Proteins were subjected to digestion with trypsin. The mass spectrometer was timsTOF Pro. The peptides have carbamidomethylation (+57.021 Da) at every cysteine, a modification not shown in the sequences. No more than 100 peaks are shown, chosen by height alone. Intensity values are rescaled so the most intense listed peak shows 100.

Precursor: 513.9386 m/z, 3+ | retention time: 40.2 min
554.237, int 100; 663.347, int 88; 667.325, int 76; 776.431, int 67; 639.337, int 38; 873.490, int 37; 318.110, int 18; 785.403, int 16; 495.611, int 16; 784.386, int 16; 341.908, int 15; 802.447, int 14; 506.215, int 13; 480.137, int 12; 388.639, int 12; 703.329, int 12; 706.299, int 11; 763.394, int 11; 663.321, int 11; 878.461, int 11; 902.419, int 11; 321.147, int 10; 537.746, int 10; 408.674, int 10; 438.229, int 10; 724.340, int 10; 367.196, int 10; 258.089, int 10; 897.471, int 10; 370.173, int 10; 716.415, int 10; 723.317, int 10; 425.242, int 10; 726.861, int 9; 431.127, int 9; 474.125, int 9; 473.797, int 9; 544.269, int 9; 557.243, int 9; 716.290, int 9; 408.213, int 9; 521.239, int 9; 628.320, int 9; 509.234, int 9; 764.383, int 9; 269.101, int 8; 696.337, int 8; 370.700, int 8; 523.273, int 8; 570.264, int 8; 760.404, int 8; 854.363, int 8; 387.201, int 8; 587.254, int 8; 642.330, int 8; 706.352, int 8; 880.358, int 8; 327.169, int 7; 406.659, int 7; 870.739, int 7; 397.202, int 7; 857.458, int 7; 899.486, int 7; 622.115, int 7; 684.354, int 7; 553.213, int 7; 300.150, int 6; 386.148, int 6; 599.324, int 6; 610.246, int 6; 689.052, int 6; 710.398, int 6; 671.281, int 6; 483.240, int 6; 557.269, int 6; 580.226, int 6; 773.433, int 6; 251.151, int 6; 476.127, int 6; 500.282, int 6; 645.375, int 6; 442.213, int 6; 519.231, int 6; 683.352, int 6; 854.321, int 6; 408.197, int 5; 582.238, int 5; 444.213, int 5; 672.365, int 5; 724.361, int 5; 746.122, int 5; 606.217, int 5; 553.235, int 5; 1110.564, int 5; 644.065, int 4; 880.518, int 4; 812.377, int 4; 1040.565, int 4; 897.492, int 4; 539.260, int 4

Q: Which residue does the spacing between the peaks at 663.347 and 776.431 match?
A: Measured gap 113.084 versus residue mass 113.084: a match to leucine or isoleucine (L/I).

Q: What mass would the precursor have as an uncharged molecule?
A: It comes to 1538.794 Da, via (m/z − 1.00728) × 3.

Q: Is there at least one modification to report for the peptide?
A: No reportable modification.

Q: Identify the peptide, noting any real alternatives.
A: HMGVELPIYIPDR
Confidence: 99%

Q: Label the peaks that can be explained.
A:
mz,ion
370.17,y3-NH3
387.20,y3
500.28,y4
554.24,b5
599.32,y10-NH3^2
663.35,y5
667.33,b6
683.35,b12^2
764.38,b7
776.43,y6
873.49,y7

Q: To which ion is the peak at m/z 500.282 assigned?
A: The annotation at m/z 500.282 is y4, which stands for the last 4 residues (IPDR), charge 1+.

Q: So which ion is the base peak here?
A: m/z 554.237 is labelled b5, which refers to the first 5 residues (HMGVE), charge 1+.